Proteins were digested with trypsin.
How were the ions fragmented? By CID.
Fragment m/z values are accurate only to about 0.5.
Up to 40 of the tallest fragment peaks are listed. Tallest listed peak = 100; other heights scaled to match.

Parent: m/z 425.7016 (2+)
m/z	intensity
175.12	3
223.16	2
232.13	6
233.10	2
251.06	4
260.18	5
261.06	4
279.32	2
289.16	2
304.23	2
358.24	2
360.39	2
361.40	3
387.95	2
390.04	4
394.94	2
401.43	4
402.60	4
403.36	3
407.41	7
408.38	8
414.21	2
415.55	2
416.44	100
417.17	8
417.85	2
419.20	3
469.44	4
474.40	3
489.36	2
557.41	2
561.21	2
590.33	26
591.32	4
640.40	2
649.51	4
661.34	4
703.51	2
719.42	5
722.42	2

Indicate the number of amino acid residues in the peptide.
Its length is 7 residues.

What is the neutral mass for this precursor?
849.389 Da [(m/z − 1.00728) × 2].

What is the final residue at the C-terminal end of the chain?
Lysine, i.e. K.

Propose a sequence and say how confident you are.
MEVTENK (fairly confident)

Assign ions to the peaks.
416.44: parent-H2O++, 590.33: y5 or b5, 719.42: y6